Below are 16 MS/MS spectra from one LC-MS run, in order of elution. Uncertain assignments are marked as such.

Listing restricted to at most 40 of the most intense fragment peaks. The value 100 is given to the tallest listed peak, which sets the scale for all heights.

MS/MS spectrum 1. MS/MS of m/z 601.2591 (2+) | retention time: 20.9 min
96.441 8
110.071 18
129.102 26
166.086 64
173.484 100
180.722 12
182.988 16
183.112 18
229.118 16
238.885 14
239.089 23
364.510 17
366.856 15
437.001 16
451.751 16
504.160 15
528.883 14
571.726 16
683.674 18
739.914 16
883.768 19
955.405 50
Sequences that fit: unknown

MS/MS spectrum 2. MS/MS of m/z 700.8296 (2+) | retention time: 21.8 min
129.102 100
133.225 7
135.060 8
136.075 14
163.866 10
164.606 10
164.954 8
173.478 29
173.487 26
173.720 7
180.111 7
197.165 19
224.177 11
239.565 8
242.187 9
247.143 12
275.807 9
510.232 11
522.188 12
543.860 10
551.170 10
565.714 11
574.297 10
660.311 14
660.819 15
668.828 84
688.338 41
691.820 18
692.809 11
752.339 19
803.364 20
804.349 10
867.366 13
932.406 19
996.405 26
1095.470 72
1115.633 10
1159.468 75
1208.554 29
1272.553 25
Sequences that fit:
1. KLYEDNQTSRM[+15.9949]	confident
Species: Homo sapiens
Matched peaks:
129.102 100 ?
133.225 7 ?
135.060 8 ?
136.075 14 immonium Y
163.866 10 ?
164.606 10 ?
164.954 8 ?
173.478 29 ?
173.487 26 ?
173.720 7 ?
180.111 7 ?
197.165 19 ?
224.177 11 b2-H2O+
239.565 8 ?
242.187 9 b2+
247.143 12 ?
275.807 9 ?
510.232 11 y4+
522.188 12 ?
543.860 10 ?
551.170 10 ?
565.714 11 ?
574.297 10 y5-CH4SO+
660.311 14 ?
660.819 15 ?
668.828 84 precursor-CH4SO++
688.338 41 y6-CH4SO+
691.820 18 precursor-H2O++
692.809 11 ?
752.339 19 y6+
803.364 20 y7-CH4SO+
804.349 10 ?
867.366 13 y7+
932.406 19 y8-CH4SO+
996.405 26 y8+
1095.470 72 y9-CH4SO+
1115.633 10 ?
1159.468 75 y9+
1208.554 29 y10-CH4SO+
1272.553 25 y10+

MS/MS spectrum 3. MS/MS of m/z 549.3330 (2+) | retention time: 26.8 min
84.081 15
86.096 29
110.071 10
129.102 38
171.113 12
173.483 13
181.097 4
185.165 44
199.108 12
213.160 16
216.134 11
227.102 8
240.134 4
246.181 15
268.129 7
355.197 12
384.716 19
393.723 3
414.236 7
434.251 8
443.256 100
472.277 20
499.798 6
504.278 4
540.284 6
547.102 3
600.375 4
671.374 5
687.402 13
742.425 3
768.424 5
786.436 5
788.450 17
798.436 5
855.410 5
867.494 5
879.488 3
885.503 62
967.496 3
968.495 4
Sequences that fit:
1. VLPTSKPEKV	confident
Species: Homo sapiens
Matched peaks:
84.081 15 immonium K-NH3
86.096 29 immonium L/I
110.071 10 ?
129.102 38 ?
171.113 12 PT-CO internal
173.483 13 ?
181.097 4 PT-H2O internal
185.165 44 a2+
199.108 12 PT internal
213.160 16 b2+
216.134 11 SK internal
227.102 8 PE internal
240.134 4 ?
246.181 15 y2+
268.129 7 ?
355.197 12 KPE internal
384.716 19 ?
393.723 3 ?
414.236 7 PTSK internal
434.251 8 y8-H2O++
443.256 100 y8++
472.277 20 y4+
499.798 6 y9++
504.278 4 ?
540.284 6 ?
547.102 3 ?
600.375 4 y5+
671.374 5 ?
687.402 13 y6+
742.425 3 ?
768.424 5 ?
786.436 5 ?
788.450 17 y7+
798.436 5 ?
855.410 5 ?
867.494 5 y8-H2O+
879.488 3 ?
885.503 62 y8+
967.496 3 ?
968.495 4 ?

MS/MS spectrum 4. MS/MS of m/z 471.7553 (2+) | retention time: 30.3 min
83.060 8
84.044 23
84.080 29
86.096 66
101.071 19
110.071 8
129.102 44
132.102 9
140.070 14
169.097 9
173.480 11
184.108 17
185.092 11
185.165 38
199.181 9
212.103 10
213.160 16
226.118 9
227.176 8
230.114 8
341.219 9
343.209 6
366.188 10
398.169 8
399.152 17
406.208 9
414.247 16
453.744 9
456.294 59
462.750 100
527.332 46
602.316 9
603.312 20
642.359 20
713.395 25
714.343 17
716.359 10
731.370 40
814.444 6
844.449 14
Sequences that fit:
1. QTADAPARL	confident
Species: Homo sapiens
Matched peaks:
83.060 8 ?
84.044 23 immonium Q-NH3
84.080 29 ?
86.096 66 immonium L/I
101.071 19 a1+
110.071 8 ?
129.102 44 ?
132.102 9 y1+
140.070 14 ?
169.097 9 AP internal
173.480 11 ?
184.108 17 ?
185.092 11 ?
185.165 38 ?
199.181 9 ?
212.103 10 b2-H2O+
213.160 16 ?
226.118 9 ?
227.176 8 ?
230.114 8 b2+
341.219 9 ?
343.209 6 ?
366.188 10 ?
398.169 8 b4-H2O+
399.152 17 b4-NH3+
406.208 9 b8++
414.247 16 ?
453.744 9 ?
456.294 59 y4+
462.750 100 precursor-H2O++
527.332 46 y5+
602.316 9 ?
603.312 20 ?
642.359 20 y6+
713.395 25 y7+
714.343 17 ?
716.359 10 ?
731.370 40 ?
814.444 6 y8+
844.449 14 ?
Probable co-eluting peptide: VLQNGGDKL/2 at m/z 472.27, with 213.160 b2+, 341.219 b3+, 603.312 y6+, 731.370 y7+, 844.449 y8+

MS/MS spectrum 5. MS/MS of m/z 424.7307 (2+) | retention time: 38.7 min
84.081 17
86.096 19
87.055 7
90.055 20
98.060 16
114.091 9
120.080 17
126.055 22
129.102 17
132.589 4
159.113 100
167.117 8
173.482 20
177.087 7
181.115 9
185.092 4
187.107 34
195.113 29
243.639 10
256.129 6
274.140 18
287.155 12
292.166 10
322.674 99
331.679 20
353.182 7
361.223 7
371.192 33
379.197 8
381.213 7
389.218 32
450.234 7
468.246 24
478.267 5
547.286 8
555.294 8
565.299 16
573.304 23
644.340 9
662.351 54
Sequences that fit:
1. SVPPPPPSA	confident
Species: Homo sapiens
Matched peaks:
84.081 17 ?
86.096 19 ?
87.055 7 ?
90.055 20 y1+
98.060 16 ?
114.091 9 ?
120.080 17 ?
126.055 22 ?
129.102 17 ?
132.589 4 ?
159.113 100 a2+
167.117 8 PP-CO internal
173.482 20 ?
177.087 7 y2+
181.115 9 ?
185.092 4 PS internal
187.107 34 b2+
195.113 29 PP internal
243.639 10 ?
256.129 6 y3-H2O+
274.140 18 y3+
287.155 12 ?
292.166 10 PPP internal
322.674 99 ?
331.679 20 ?
353.182 7 y4-H2O+
361.223 7 ?
371.192 33 y4+
379.197 8 PPPS internal
381.213 7 b4+
389.218 32 PPPP internal
450.234 7 y5-H2O+
468.246 24 y5+
478.267 5 b5+
547.286 8 y6-H2O+
555.294 8 ?
565.299 16 y6+
573.304 23 PPPPPS internal
644.340 9 y7-H2O+
662.351 54 y7+

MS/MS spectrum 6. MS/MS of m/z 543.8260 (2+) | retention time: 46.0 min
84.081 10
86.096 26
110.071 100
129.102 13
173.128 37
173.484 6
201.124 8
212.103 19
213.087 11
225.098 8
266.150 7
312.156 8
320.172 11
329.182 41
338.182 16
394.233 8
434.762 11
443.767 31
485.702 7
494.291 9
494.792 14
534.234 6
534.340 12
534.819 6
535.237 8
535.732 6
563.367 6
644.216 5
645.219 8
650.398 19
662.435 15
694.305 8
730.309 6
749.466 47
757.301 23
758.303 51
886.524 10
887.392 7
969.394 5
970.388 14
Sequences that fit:
1. SLHSKFIRV	likely
2. SLHSKLFRV	unlikely
The fragments do not clearly separate these candidates.
Matched peaks, assuming the first:
84.081 10 immonium K-NH3
86.096 26 immonium L/I
110.071 100 immonium H
129.102 13 ?
173.128 37 a2+
173.484 6 ?
201.124 8 b2+
212.103 19 ?
213.087 11 ?
225.098 8 HS internal
266.150 7 ?
312.156 8 ?
320.172 11 b3-H2O+
329.182 41 ?
338.182 16 b3+
394.233 8 ?
434.762 11 y7-H2O++
443.767 31 y7++
485.702 7 ?
494.291 9 ?
494.792 14 ?
534.234 6 ?
534.340 12 y4+
534.819 6 precursor-H2O++
535.237 8 ?
535.732 6 ?
563.367 6 ?
644.216 5 ?
645.219 8 ?
650.398 19 ?
662.435 15 y5+
694.305 8 ?
730.309 6 ?
749.466 47 y6+
757.301 23 ?
758.303 51 ?
886.524 10 y7+
887.392 7 ?
969.394 5 ?
970.388 14 ?

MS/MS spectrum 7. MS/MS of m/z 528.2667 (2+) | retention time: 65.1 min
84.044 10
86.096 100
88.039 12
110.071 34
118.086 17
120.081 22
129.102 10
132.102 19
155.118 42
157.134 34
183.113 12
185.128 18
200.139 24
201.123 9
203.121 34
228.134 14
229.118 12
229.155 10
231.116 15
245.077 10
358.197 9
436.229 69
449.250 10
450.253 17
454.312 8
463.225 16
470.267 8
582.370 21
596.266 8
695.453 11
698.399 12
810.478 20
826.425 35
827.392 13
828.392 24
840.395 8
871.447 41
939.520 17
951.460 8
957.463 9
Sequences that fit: unidentified

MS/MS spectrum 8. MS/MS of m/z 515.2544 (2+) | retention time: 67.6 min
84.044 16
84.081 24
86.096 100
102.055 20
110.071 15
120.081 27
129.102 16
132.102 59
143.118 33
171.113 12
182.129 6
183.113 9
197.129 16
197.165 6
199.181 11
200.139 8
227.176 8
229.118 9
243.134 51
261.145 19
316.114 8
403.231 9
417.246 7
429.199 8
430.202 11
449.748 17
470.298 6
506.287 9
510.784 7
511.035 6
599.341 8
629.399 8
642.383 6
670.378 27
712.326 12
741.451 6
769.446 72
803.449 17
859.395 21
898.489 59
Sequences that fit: no peptide assigned

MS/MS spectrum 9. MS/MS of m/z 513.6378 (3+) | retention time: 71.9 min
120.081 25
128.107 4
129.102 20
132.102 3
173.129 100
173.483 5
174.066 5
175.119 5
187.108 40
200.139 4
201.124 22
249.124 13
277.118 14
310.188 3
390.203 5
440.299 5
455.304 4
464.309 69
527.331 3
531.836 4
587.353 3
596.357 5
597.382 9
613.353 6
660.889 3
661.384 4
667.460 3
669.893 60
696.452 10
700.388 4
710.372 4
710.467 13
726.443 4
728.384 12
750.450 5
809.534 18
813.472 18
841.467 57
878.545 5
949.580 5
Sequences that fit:
1. SLFELAKKTKFNL	confident
Species: Homo sapiens
Matched peaks:
120.081 25 immonium F
128.107 4 ?
129.102 20 ?
132.102 3 y1+
173.129 100 a2+
173.483 5 ?
174.066 5 ?
175.119 5 ?
187.108 40 ?
200.139 4 AK internal
201.124 22 b2+
249.124 13 FE-CO internal
277.118 14 FE internal
310.188 3 ?
390.203 5 LFE internal
440.299 5 ?
455.304 4 ?
464.309 69 ?
527.331 3 ?
531.836 4 y9++
587.353 3 y10-H2O++
596.357 5 y10++
597.382 9 ?
613.353 6 ?
660.889 3 y11-H2O++
661.384 4 y11-NH3++
667.460 3 ?
669.893 60 y11++
696.452 10 ?
700.388 4 ?
710.372 4 ?
710.467 13 ?
726.443 4 ?
728.384 12 ?
750.450 5 y6+
809.534 18 ?
813.472 18 ?
841.467 57 ?
878.545 5 y7+
949.580 5 y8+

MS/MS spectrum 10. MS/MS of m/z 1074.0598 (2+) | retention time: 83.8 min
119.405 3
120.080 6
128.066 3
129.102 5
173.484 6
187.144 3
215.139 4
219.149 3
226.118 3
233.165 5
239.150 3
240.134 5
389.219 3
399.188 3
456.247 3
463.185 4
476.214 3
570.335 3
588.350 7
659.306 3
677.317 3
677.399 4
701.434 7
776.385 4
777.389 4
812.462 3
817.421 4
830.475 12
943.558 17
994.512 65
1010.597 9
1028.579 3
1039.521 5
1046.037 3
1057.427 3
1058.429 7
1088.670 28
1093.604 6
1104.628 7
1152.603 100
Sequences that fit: unknown

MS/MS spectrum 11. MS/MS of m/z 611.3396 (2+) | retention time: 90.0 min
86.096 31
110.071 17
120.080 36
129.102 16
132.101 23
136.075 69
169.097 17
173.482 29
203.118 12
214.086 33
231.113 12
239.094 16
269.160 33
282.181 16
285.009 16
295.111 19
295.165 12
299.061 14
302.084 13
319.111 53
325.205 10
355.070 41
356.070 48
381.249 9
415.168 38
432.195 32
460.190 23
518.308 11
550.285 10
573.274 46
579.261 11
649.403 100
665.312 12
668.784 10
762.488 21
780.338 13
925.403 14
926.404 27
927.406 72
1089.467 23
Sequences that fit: not identified

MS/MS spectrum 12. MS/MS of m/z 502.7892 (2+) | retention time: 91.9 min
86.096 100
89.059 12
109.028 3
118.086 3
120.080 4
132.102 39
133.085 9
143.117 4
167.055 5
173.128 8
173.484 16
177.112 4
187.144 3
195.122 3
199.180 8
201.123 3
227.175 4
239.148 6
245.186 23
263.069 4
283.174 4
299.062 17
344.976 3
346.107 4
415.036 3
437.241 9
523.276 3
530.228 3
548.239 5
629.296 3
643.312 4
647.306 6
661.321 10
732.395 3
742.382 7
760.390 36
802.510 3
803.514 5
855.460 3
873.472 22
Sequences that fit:
1. ILDM[+15.9949]TAVLL	probable
Species: Homo sapiens
Matched peaks:
86.096 100 immonium L/I
89.059 12 ?
109.028 3 ?
118.086 3 ?
120.080 4 ?
132.102 39 y1+
133.085 9 ?
143.117 4 ?
167.055 5 ?
173.128 8 ?
173.484 16 ?
177.112 4 ?
187.144 3 ?
195.122 3 ?
199.180 8 a2+
201.123 3 ?
227.175 4 b2+
239.148 6 ?
245.186 23 y2+
263.069 4 DM[+15.9949] internal
283.174 4 ?
299.062 17 ?
344.976 3 ?
346.107 4 ?
415.036 3 ?
437.241 9 ?
523.276 3 ?
530.228 3 ?
548.239 5 ?
629.296 3 ?
643.312 4 b6-H2O+
647.306 6 ?
661.321 10 b6+
732.395 3 a7+
742.382 7 b7-H2O+
760.390 36 b7+
802.510 3 ?
803.514 5 ?
855.460 3 b8-H2O+
873.472 22 b8+

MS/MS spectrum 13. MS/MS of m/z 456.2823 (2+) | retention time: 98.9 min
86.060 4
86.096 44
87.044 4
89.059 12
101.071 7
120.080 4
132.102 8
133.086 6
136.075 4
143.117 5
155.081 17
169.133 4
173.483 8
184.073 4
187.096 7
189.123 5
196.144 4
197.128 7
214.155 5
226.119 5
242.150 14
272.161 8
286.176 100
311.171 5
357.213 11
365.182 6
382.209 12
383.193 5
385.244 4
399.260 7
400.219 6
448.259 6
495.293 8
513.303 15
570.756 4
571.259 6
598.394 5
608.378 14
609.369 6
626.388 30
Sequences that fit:
1. QLSAILPGL	probable
Matched peaks:
86.060 4 ?
86.096 44 immonium L/I
87.044 4 ?
89.059 12 ?
101.071 7 a1+
120.080 4 ?
132.102 8 y1+
133.086 6 ?
136.075 4 ?
143.117 5 ?
155.081 17 PG internal
169.133 4 ?
173.483 8 ?
184.073 4 ?
187.096 7 ?
189.123 5 y2+
196.144 4 ?
197.128 7 ?
214.155 5 a2+
226.119 5 ?
242.150 14 b2+
272.161 8 LSA internal
286.176 100 y3+
311.171 5 b3-H2O+
357.213 11 ?
365.182 6 ?
382.209 12 b4-H2O+
383.193 5 b4-NH3+
385.244 4 LSAI internal
399.260 7 y4+
400.219 6 b4+
448.259 6 ?
495.293 8 b5-H2O+
513.303 15 b5+
570.756 4 ?
571.259 6 ?
598.394 5 a6+
608.378 14 b6-H2O+
609.369 6 ?
626.388 30 b6+

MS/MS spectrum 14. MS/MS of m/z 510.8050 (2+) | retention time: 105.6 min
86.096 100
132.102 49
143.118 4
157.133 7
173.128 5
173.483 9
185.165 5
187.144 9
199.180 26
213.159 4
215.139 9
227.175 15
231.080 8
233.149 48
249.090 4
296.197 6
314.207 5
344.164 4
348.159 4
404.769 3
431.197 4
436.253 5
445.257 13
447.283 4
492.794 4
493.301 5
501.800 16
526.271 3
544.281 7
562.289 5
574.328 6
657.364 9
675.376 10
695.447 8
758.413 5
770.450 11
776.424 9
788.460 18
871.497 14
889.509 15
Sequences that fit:
1. LLSLM[+15.9949]TLTL	probable
Species: Homo sapiens
Matched peaks:
86.096 100 immonium L/I
132.102 49 y1+
143.118 4 ?
157.133 7 ?
173.128 5 ?
173.483 9 ?
185.165 5 ?
187.144 9 ?
199.180 26 a2+
213.159 4 ?
215.139 9 y2-H2O+
227.175 15 b2+
231.080 8 M[+15.9949]T-H2O internal
233.149 48 y2+
249.090 4 M[+15.9949]T internal
296.197 6 b3-H2O+
314.207 5 b3+
344.164 4 ?
348.159 4 SLM[+15.9949] internal
404.769 3 ?
431.197 4 ?
436.253 5 ?
445.257 13 ?
447.283 4 y4+
492.794 4 ?
493.301 5 ?
501.800 16 precursor-H2O++
526.271 3 ?
544.281 7 ?
562.289 5 ?
574.328 6 b5+
657.364 9 b6-H2O+
675.376 10 b6+
695.447 8 ?
758.413 5 ?
770.450 11 b7-H2O+
776.424 9 y7-H2O+
788.460 18 b7+
871.497 14 b8-H2O+
889.509 15 b8+

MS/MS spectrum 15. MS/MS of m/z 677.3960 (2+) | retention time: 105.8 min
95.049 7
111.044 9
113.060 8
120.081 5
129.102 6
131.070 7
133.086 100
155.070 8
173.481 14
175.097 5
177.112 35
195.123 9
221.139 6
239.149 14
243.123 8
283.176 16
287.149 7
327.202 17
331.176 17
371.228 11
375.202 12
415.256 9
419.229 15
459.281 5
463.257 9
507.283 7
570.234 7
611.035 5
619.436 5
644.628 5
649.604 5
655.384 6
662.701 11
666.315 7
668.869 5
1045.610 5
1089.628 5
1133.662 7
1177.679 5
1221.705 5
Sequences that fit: unidentified

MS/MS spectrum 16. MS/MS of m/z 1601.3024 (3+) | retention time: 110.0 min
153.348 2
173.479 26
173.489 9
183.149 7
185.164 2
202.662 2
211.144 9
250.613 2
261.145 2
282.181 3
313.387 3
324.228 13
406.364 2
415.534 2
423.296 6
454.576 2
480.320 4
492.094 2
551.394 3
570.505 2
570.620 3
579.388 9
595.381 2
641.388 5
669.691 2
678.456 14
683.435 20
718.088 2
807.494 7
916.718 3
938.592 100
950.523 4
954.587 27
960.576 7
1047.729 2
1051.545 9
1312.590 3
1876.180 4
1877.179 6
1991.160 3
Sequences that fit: unknown

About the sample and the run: The sample analysed here came from Homo sapiens. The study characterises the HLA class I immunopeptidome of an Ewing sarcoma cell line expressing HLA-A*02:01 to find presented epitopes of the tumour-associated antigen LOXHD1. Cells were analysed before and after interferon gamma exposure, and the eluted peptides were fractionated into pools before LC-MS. The peptides were analyzed without enzymatic digestion. Acquisition details: instrument Orbitrap Fusion, fragmentation HCD.